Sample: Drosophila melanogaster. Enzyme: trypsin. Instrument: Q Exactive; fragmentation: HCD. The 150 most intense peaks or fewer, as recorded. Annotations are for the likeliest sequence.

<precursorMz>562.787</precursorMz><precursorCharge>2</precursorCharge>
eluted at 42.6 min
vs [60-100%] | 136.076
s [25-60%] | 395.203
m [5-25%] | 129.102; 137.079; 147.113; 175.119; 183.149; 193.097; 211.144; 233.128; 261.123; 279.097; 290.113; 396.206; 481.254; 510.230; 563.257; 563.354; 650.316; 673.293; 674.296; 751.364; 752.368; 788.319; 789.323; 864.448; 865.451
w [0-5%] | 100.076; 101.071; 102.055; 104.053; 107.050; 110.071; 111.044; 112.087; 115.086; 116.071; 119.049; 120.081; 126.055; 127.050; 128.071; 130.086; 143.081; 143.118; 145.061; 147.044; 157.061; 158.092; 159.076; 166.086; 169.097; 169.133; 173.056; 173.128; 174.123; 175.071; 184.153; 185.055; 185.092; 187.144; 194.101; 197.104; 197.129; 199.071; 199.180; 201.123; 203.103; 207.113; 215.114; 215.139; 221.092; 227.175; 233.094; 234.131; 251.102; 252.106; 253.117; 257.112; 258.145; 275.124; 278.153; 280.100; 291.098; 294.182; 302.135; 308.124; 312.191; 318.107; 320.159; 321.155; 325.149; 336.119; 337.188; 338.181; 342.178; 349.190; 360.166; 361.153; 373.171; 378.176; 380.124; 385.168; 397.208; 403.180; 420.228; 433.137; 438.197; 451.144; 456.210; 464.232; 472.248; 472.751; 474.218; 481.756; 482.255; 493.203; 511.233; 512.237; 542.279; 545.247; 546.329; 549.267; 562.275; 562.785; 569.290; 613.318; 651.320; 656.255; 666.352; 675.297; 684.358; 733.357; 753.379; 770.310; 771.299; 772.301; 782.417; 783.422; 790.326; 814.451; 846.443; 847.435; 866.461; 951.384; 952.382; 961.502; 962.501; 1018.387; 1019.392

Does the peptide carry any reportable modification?
No, none.

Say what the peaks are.
* 147.113 = y1 +K
* 278.153 = y2 +M
* 349.190 = y3 +A
* 420.228 = y4 +A
* 549.267 = y5 +E
* 650.316 = y6 +T
* 751.364 = y7 +T
* 864.448 = y8 +L
* 961.502 = y9 +P
* 481.254 = y9^2
* 261.123 = b2 +YP
* 129.102 = y1-18
* 130.086 = y1-17
* 733.357 = y7-18
* 846.443 = y8-18
* 472.248 = y9-18^2
* 233.128 = a2
* 562.785 = prec^2
* 115.086 = internal-AA-28
* 143.081 = internal-AA
* 183.149 = internal-PL-28
* 185.092 = internal-TT-18
* 187.144 = internal-LT-28
* 197.129 = internal-LT-18
* 203.103 = internal-TT
* 211.144 = internal-PL
* 215.139 = internal-LT
* 294.182 = internal-PLT-18
* 302.135 = internal-TEA
* 312.191 = internal-PLT
* 373.171 = internal-TEAA
* 403.180 = internal-TTEA
* 542.279 = internal-PLTTE
* 613.318 = internal-PLTTEA
* 102.055 = imm E
* 104.053 = imm M
* 136.076 = imm Y
* 137.079 = imm Y isotope
* 184.153 = internal-PL-28 isotope
* 234.131 = a2 isotope
* 472.751 = y9-18^2 isotope
* 481.756 = y9^2 isotope
* 482.255 = y9^2 2nd isotope
* 651.320 = y6 isotope
* 752.368 = y7 isotope
* 865.451 = y8 isotope
* 866.461 = y8 2nd isotope
* 962.501 = y9 isotope

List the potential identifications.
{"YPLTTEAAMK": "99%"}

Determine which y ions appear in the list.
y1, y2, y3, y4, y5, y6, y7, y8 and y9.

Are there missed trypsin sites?
The peptide contains none.

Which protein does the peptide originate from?
IP17216p (RpL23a, A1A6X4), residues 192 to 201.